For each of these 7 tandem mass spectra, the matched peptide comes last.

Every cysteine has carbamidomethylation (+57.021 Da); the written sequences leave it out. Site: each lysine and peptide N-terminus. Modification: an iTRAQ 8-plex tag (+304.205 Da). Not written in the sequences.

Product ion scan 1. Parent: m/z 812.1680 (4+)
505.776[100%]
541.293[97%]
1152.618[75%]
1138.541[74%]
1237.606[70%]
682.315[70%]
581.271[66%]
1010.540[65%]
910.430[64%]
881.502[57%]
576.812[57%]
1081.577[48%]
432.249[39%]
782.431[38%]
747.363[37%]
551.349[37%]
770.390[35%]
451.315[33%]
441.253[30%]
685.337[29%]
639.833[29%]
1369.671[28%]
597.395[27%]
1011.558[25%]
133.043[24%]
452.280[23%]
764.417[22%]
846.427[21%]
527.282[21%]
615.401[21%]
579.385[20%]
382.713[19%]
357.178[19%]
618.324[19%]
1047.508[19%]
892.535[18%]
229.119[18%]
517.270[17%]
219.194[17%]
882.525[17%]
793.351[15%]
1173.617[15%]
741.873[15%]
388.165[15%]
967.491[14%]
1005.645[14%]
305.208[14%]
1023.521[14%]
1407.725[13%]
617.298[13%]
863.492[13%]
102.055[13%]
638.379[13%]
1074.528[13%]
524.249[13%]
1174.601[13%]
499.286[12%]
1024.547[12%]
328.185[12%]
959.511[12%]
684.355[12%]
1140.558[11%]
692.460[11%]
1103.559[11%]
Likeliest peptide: FVSGSVEAACGLGLADGIVDLVETGTTM[+15.9949]R (confidence 99%)
Elemental formula: C131[13C]7H229N36[15N]O48S2; Explained intensity: 58%; Backbone bonds with an ion: 18 of 28; Taxon: Phaeodactylum tricornutum
Ions assigned:
505.776[100%] ?
541.293[97%] ?
1152.618[75%] b9
1138.541[74%] y10
1237.606[70%] y11
682.315[70%] y6
581.271[66%] y5
1010.540[65%] b7
910.430[64%] y8
881.502[57%] b6
576.812[57%] ?
1081.577[48%] b8
432.249[39%] ?
782.431[38%] b5
747.363[37%] y7-CH4SO
551.349[37%] b2
770.390[35%] ?
451.315[33%] ?
441.253[30%] ?
685.337[29%] ?
639.833[29%] ?
1369.671[28%] b11
597.395[27%] ?
1011.558[25%] ?
133.043[24%] imm(C(cam))
452.280[23%] b1
764.417[22%] b5-H2O
846.427[21%] y8-CH4SO
527.282[21%] ?
615.401[21%] ?
579.385[20%] ?
382.713[19%] ?
357.178[19%] int GLAD
618.324[19%] y6-CH4SO
1047.508[19%] y20²⁺
892.535[18%] ?
229.119[18%] int VE
517.270[17%] y5-CH4SO
219.194[17%] ?
882.525[17%] ?
793.351[15%] y7-H2O
1173.617[15%] ?
741.873[15%] ?
388.165[15%] int CGLG
967.491[14%] y19²⁺
1005.645[14%] ?
305.208[14%] ?
1023.521[14%] y9
1407.725[13%] y13
617.298[13%] ?
863.492[13%] b6-H2O
102.055[13%] imm(E)
638.379[13%] b3
1074.528[13%] y21-NH3²⁺
524.249[13%] y4
1174.601[13%] ?
499.286[12%] ?
1024.547[12%] ?
328.185[12%] int IVD
959.511[12%] y9-CH4SO
684.355[12%] ?
1140.558[11%] ?
692.460[11%] ?
1103.559[11%] ?

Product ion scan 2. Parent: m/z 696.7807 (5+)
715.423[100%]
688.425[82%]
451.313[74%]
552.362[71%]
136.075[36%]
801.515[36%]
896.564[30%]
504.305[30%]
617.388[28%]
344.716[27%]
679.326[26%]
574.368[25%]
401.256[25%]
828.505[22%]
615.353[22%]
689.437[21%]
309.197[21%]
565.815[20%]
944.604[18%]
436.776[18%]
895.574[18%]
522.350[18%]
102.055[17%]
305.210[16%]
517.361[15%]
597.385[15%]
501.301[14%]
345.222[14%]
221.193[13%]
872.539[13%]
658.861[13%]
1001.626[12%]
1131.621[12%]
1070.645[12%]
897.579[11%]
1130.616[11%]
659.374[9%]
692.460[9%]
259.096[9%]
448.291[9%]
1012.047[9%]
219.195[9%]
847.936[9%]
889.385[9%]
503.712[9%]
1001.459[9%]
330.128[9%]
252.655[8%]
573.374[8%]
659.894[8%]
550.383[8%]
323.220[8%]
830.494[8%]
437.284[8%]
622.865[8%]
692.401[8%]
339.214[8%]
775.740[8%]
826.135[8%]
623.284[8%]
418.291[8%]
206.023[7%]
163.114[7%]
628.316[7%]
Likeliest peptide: QALAIAEEVSSTFLSGESDAVELLYTK (confidence 90%)
Elemental formula: C141[13C]14H251N35[15N]2O52; Explained intensity: 48%; Backbone bonds with an ion: 11 of 26; Taxon: Phaeodactylum tricornutum
Ions assigned:
715.423[100%] y3
688.425[82%] b4
451.313[74%] y1
552.362[71%] y2
136.075[36%] imm(Y)
801.515[36%] b5
896.564[30%] ?
504.305[30%] b2
617.388[28%] b3
344.716[27%] ?
679.326[26%] ?
574.368[25%] ?
401.256[25%] ?
828.505[22%] y4
615.353[22%] ?
689.437[21%] ?
309.197[21%] ?
565.815[20%] ?
944.604[18%] ?
436.776[18%] ?
895.574[18%] ?
522.350[18%] ?
102.055[17%] imm(E)
305.210[16%] tag ion
517.361[15%] ?
597.385[15%] ?
501.301[14%] ?
345.222[14%] ?
221.193[13%] ?
872.539[13%] b6
658.861[13%] ?
1001.626[12%] ?
1131.621[12%] b8 13C
1070.645[12%] y6
897.579[11%] ?
1130.616[11%] b8
659.374[9%] ?
692.460[9%] ?
259.096[9%] ?
448.291[9%] ?
1012.047[9%] ?
219.195[9%] ?
847.936[9%] ?
889.385[9%] ?
503.712[9%] ?
1001.459[9%] ?
330.128[9%] int AEE
252.655[8%] ?
573.374[8%] ?
659.894[8%] ?
550.383[8%] ?
323.220[8%] ?
830.494[8%] ?
437.284[8%] ?
622.865[8%] ?
692.401[8%] ?
339.214[8%] ?
775.740[8%] ?
826.135[8%] ?
623.284[8%] ?
418.291[8%] ?
206.023[7%] ?
163.114[7%] ?
628.316[7%] ?

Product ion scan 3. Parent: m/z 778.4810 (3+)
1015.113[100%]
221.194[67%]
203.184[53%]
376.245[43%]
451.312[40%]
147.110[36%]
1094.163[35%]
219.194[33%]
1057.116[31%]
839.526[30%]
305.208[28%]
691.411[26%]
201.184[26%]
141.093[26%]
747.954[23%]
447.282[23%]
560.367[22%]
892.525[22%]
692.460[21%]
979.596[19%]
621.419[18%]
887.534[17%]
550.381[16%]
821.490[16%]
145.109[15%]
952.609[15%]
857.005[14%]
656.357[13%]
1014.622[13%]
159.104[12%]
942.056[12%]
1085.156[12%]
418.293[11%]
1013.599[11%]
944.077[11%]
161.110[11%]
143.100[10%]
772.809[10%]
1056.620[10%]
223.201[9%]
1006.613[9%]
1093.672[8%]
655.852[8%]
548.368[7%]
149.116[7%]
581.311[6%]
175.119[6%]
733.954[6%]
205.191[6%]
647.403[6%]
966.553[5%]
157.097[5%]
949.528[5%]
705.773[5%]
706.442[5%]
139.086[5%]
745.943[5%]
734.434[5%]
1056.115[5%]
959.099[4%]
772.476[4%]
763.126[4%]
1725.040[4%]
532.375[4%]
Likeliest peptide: AAISSTNKIFAAVK (confidence 99%)
Elemental formula: C85[13C]21H181N26[15N]3O28; Explained intensity: 38%; Backbone bonds with an ion: 12 of 13; Taxon: Phaeodactylum tricornutum
Ions assigned:
1015.113[100%] ?
221.194[67%] ?
203.184[53%] ?
376.245[43%] b1
451.312[40%] y1
147.110[36%] ?
1094.163[35%] ?
219.194[33%] ?
1057.116[31%] ?
839.526[30%] y5
305.208[28%] ?
691.411[26%] b8²⁺
201.184[26%] ?
141.093[26%] ?
747.954[23%] b9²⁺
447.282[23%] b2
560.367[22%] b3
892.525[22%] b12²⁺
692.460[21%] y4
979.596[19%] y13²⁺
621.419[18%] y3
887.534[17%] y11²⁺
550.381[16%] y2
821.490[16%] b10²⁺
145.109[15%] ?
952.609[15%] y6
857.005[14%] b11²⁺
656.357[13%] ?
1014.622[13%] ?
159.104[12%] ?
942.056[12%] b13²⁺
1085.156[12%] ?
418.293[11%] ?
1013.599[11%] ?
944.077[11%] y12²⁺
161.110[11%] ?
143.100[10%] ?
772.809[10%] precursor-NH3³⁺
1056.620[10%] ?
223.201[9%] ?
1006.613[9%] ?
1093.672[8%] ?
655.852[8%] ?
548.368[7%] ?
149.116[7%] ?
581.311[6%] ?
175.119[6%] ?
733.954[6%] ?
205.191[6%] ?
647.403[6%] b4
966.553[5%] ?
157.097[5%] ?
949.528[5%] b7
705.773[5%] ?
706.442[5%] ?
139.086[5%] ?
745.943[5%] ?
734.434[5%] b5
1056.115[5%] ?
959.099[4%] ?
772.476[4%] precursor-H2O³⁺
763.126[4%] ?
1725.040[4%] ?
532.375[4%] a3

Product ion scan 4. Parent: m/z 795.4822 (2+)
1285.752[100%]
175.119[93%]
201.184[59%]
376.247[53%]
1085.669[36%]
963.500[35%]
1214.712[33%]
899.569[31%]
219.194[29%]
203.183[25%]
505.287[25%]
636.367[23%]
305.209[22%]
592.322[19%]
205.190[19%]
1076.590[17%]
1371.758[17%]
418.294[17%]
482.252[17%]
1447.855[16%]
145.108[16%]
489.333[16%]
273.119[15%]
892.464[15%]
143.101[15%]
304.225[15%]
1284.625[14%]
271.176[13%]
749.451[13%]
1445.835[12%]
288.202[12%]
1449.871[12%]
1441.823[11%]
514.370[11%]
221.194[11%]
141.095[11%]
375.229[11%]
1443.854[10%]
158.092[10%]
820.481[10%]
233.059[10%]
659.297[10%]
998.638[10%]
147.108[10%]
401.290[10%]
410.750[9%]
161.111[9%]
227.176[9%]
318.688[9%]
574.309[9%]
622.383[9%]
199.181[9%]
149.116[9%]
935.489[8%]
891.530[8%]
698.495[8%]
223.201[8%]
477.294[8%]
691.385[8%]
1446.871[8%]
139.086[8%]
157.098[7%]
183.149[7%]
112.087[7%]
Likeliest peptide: AESVSNAIIILR (confidence 99%)
Elemental formula: C63[13C]7H124N19[15N]O21; Explained intensity: 52%; Backbone bonds with an ion: 10 of 11; Taxon: Phaeodactylum tricornutum
Ions assigned:
1285.752[100%] b10-NH3
175.119[93%] y1
201.184[59%] ?
376.247[53%] b1
1085.669[36%] y10
963.500[35%] b7
1214.712[33%] y11
899.569[31%] y8
219.194[29%] ?
203.183[25%] ?
505.287[25%] b2
636.367[23%] ?
305.209[22%] ?
592.322[19%] b3
205.190[19%] ?
1076.590[17%] b8
1371.758[17%] ?
418.294[17%] ?
482.252[17%] ?
1447.855[16%] ?
145.108[16%] ?
489.333[16%] ?
273.119[15%] int SNA
892.464[15%] b6
143.101[15%] ?
304.225[15%] ?
1284.625[14%] ?
271.176[13%] y2-NH3
749.451[13%] ?
1445.835[12%] ?
288.202[12%] y2
1449.871[12%] ?
1441.823[11%] ?
514.370[11%] y4
221.194[11%] ?
141.095[11%] ?
375.229[11%] ?
1443.854[10%] ?
158.092[10%] y1-NH3
820.481[10%] ?
233.059[10%] ?
659.297[10%] ?
998.638[10%] y9
147.108[10%] ?
401.290[10%] y3
410.750[9%] ?
161.111[9%] ?
227.176[9%] int II
318.688[9%] ?
574.309[9%] b3-H2O
622.383[9%] ?
199.181[9%] int II-CO
149.116[9%] ?
935.489[8%] ?
891.530[8%] ?
698.495[8%] y6
223.201[8%] ?
477.294[8%] a2
691.385[8%] b4
1446.871[8%] ?
139.086[8%] ?
157.098[7%] ?
183.149[7%] ?
112.087[7%] imm(R-NH3)

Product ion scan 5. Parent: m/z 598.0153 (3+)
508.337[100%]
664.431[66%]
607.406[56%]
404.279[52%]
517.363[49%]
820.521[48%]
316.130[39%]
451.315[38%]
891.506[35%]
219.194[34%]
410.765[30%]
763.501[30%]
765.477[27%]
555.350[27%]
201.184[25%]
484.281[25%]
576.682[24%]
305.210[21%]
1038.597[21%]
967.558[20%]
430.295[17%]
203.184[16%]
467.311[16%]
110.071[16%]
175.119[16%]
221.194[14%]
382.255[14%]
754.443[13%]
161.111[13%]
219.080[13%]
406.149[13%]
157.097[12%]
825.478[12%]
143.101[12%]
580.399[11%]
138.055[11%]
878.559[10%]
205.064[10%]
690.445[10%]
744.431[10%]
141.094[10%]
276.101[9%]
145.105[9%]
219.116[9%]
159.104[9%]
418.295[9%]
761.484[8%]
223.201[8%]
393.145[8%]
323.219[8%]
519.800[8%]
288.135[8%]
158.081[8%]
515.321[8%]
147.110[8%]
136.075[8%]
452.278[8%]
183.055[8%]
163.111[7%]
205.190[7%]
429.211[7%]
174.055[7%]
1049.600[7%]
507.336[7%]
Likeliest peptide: VIFVGM[+15.9949]AM[+15.9949]VGK (confidence 99%)
Elemental formula: C67[13C]14H138N18[15N]2O20S2; Explained intensity: 50%; Backbone bonds with an ion: 10 of 10; Taxon: Phaeodactylum tricornutum
Ions assigned:
508.337[100%] y2
664.431[66%] b3
607.406[56%] y3
404.279[52%] b1
517.363[49%] b2
820.521[48%] b5
316.130[39%] ?
451.315[38%] y1
891.506[35%] ?
219.194[34%] ?
410.765[30%] ?
763.501[30%] b4
765.477[27%] ?
555.350[27%] ?
201.184[25%] ?
484.281[25%] ?
576.682[24%] precursor-CH4SO³⁺
305.210[21%] tag ion
1038.597[21%] b7
967.558[20%] b6
430.295[17%] ?
203.184[16%] ?
467.311[16%] ?
110.071[16%] ?
175.119[16%] ?
221.194[14%] ?
382.255[14%] ?
754.443[13%] y4
161.111[13%] ?
219.080[13%] int M[+15.9949]A
406.149[13%] ?
157.097[12%] int VG
825.478[12%] y5
143.101[12%] ?
580.399[11%] ?
138.055[11%] ?
878.559[10%] ?
205.064[10%] int GM[+15.9949]
690.445[10%] y4-CH4SO
744.431[10%] ?
141.094[10%] ?
276.101[9%] int GM[+15.9949]A
145.105[9%] ?
219.116[9%] ?
159.104[9%] ?
418.295[9%] ?
761.484[8%] y5-CH4SO
223.201[8%] ?
393.145[8%] ?
323.219[8%] ?
519.800[8%] ?
288.135[8%] ?
158.081[8%] ?
515.321[8%] ?
147.110[8%] ?
136.075[8%] ?
452.278[8%] ?
183.055[8%] ?
163.111[7%] ?
205.190[7%] ?
429.211[7%] ?
174.055[7%] ?
1049.600[7%] ?
507.336[7%] ?

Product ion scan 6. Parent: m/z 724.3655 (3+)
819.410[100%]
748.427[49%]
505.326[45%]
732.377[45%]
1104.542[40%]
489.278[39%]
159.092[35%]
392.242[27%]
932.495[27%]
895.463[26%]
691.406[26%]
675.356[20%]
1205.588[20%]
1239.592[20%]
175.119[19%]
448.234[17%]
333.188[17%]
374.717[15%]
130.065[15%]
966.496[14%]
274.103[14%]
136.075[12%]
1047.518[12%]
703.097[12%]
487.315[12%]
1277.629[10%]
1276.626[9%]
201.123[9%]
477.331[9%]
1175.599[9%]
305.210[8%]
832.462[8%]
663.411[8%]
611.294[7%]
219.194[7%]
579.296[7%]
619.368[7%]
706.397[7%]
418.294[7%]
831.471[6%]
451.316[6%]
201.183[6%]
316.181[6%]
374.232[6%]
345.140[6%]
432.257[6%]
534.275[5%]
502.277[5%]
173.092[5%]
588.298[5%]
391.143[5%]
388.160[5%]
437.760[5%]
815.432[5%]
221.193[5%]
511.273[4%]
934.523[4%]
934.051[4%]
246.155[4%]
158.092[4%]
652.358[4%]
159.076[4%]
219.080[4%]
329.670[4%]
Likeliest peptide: SIWGM[+15.9949]ATGDISGWGVSAR (confidence 99%)
Elemental formula: C88[13C]7H147N26[15N]O29S; Explained intensity: 78%; Backbone bonds with an ion: 17 of 17; Taxon: Phaeodactylum tricornutum
Ions assigned:
819.410[100%] y8
748.427[49%] b4
505.326[45%] b2
732.377[45%] y7
1104.542[40%] y11
489.278[39%] y5
159.092[35%] imm(W)
392.242[27%] b1
932.495[27%] y9
895.463[26%] b5
691.406[26%] b3
675.356[20%] y6
1205.588[20%] y12
1239.592[20%] b9
175.119[19%] y1
448.234[17%] ?
333.188[17%] y3
374.717[15%] ?
130.065[15%] ?
966.496[14%] b6
274.103[14%] int TGD
136.075[12%] ?
1047.518[12%] y10
703.097[12%] ?
487.315[12%] b2-H2O
1277.629[10%] y13 13C
1276.626[9%] y13
201.123[9%] int IS
477.331[9%] a2
1175.599[9%] b9-CH4SO
305.210[8%] tag ion
832.462[8%] ?
663.411[8%] a3
611.294[7%] ?
219.194[7%] ?
579.296[7%] ?
619.368[7%] ?
706.397[7%] ?
418.294[7%] ?
831.471[6%] ?
451.316[6%] ?
201.183[6%] ?
316.181[6%] ?
374.232[6%] ?
345.140[6%] int ATGD
432.257[6%] y4
534.275[5%] ?
502.277[5%] ?
173.092[5%] int AT
588.298[5%] ?
391.143[5%] int WGM[+15.9949]
388.160[5%] int SGWG
437.760[5%] ?
815.432[5%] ?
221.193[5%] ?
511.273[4%] ?
934.523[4%] ?
934.051[4%] ?
246.155[4%] y2
158.092[4%] y1-NH3
652.358[4%] ?
159.076[4%] int TG
219.080[4%] int M[+15.9949]A
329.670[4%] y6-NH3²⁺

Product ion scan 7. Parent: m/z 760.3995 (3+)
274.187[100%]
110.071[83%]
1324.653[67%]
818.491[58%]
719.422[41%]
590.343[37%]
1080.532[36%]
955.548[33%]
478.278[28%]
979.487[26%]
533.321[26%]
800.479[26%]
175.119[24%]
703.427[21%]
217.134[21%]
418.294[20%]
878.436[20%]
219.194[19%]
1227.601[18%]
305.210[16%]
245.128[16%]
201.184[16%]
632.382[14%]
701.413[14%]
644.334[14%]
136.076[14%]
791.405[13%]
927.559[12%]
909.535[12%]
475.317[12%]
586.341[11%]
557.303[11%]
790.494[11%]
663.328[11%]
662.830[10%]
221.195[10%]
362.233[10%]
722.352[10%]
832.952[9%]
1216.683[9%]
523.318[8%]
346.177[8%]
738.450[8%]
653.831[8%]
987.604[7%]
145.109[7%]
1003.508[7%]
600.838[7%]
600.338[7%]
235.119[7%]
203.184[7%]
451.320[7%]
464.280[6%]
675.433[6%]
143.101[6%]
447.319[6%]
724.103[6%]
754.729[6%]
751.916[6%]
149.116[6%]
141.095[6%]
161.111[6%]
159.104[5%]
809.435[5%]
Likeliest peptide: IDVSVHPFTTSFSPADVR (confidence 99%)
Elemental formula: C96[13C]7H159N26[15N]O31; Explained intensity: 73%; Backbone bonds with an ion: 14 of 17; Taxon: Phaeodactylum tricornutum
Ions assigned:
274.187[100%] y2
110.071[83%] imm(H)
1324.653[67%] y12
818.491[58%] b5
719.422[41%] b4
590.343[37%] ?
1080.532[36%] y10
955.548[33%] b6
478.278[28%] b6²⁺
979.487[26%] y9
533.321[26%] b2
800.479[26%] b5-H2O
175.119[24%] y1
703.427[21%] ?
217.134[21%] int PF-CO
418.294[20%] b1
878.436[20%] y8
219.194[19%] ?
1227.601[18%] y11
305.210[16%] tag ion
245.128[16%] int PF
201.184[16%] ?
632.382[14%] ?
701.413[14%] b4-H2O
644.334[14%] y6
136.076[14%] ?
791.405[13%] y7
927.559[12%] a6
909.535[12%] ?
475.317[12%] ?
586.341[11%] ?
557.303[11%] y5
790.494[11%] a5
663.328[11%] y12²⁺ 13C
662.830[10%] y12²⁺
221.195[10%] ?
362.233[10%] ?
722.352[10%] y13-H2O²⁺
832.952[9%] ?
1216.683[9%] ?
523.318[8%] ?
346.177[8%] int PFT
738.450[8%] ?
653.831[8%] y12-H2O²⁺
987.604[7%] ?
145.109[7%] ?
1003.508[7%] b16²⁺
600.838[7%] b8²⁺ 13C
600.338[7%] b8²⁺
235.119[7%] int HP
203.184[7%] ?
451.320[7%] ?
464.280[6%] ?
675.433[6%] ?
143.101[6%] ?
447.319[6%] ?
724.103[6%] ?
754.729[6%] precursor-NH3³⁺
751.916[6%] ?
149.116[6%] ?
141.095[6%] ?
161.111[6%] ?
159.104[5%] ?
809.435[5%] b12-H2O²⁺

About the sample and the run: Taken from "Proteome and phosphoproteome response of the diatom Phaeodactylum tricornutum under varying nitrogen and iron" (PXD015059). The sample derives from Phaeodactylum tricornutum. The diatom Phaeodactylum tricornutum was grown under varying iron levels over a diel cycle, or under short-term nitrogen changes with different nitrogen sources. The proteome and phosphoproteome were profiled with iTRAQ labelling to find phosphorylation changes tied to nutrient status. The sample was digested using trypsin. The data come from LTQ Orbitrap Velos.